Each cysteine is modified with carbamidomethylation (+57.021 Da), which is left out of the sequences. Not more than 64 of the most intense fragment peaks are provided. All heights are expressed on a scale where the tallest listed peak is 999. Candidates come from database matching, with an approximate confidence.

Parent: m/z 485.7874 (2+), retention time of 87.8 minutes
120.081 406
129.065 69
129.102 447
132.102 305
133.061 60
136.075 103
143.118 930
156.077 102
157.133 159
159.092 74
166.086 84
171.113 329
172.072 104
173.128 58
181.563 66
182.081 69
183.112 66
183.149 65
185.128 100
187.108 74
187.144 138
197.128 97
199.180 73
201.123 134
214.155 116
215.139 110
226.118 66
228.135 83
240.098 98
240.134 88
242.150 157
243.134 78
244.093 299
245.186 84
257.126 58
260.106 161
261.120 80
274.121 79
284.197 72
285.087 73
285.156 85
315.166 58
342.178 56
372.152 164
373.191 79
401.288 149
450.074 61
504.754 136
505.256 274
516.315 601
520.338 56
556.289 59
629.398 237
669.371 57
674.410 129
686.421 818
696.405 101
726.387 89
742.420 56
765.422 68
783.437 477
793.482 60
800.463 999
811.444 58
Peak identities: [(132.10, "y1"), (143.12, "a2"), (171.11, "b2"), (172.07, "internal NG"), (228.14, "internal LN"), (245.19, "y2"), (285.16, "b3"), (342.18, "b4"), (401.29, "y3"), (516.32, "y4"), (629.40, "y5"), (686.42, "y6"), (726.39, "b7"), (783.44, "y7-NH3"), (800.46, "y7")]
Suggested sequence: GLNGLDRLL (high)
Theoretical neutral mass: 969.5607 Da
Precursor error: -0.5 ppm
Explained intensity: 50%
From protein: WASH complex subunit 5 (WASHC5, Q12768)
Residues: 872-880
Protein's organism: Homo sapiens
Precursor neutral mass: 969.560 Da
Stretches of unproven order: G1-L2

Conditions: Taxon: Homo sapiens. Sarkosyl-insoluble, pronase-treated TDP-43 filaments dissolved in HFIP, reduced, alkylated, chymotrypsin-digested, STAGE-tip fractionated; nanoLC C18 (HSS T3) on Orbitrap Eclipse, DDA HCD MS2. Enzyme used for proteolysis: chymotrypsin. Tandem mass spectra were obtained on Orbitrap Eclipse by means of HCD fragmentation.